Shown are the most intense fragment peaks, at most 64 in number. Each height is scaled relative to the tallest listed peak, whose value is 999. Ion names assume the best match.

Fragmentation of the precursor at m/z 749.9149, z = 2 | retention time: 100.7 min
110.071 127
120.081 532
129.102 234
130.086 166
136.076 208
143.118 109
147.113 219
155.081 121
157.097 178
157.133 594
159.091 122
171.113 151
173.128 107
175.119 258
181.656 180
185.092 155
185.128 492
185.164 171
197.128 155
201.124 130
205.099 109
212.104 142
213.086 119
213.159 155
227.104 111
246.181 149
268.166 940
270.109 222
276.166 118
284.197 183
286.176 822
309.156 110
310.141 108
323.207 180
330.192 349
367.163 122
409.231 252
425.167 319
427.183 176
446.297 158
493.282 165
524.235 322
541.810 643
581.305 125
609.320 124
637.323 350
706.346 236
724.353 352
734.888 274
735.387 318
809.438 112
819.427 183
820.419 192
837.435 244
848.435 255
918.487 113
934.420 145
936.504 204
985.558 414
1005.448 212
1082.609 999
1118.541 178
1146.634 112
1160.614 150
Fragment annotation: y1 +K (147.113) | y2 +V (246.181) | y4 +SI (446.297) | y9 (985.558) | y9++ (493.282) | y10 +P (1082.609) | y10++ (541.810) | b2 +AL (185.128) | b3 +T (286.176) | y1-H2O (129.102) | y1-NH3 (130.086) | b3-H2O (268.166) | a2 (157.133) | internal PPD (310.141) | internal PPDD (425.167) | internal PDDV (427.183) | internal PPDDV (524.235) | internal PPDDVI (637.323)
Putative peptide: ALTMPPDDVISIVK (prob. 0.99)
Mass error: +2.7 ppm | Matched intensity: 46% | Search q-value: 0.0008 | Source protein: NADH-quinone oxidoreductase subunit F (nuoF, P9WIV7) | Position in protein: 42-55 | Organism: Mycobacterium tuberculosis | Order not shown by the fragments: A1-L2, P6-I10, S11-I12

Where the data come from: The sample was obtained from Mycobacterium tuberculosis H37Rv. Digestion protease: trypsin. Data were collected on Orbitrap Eclipse.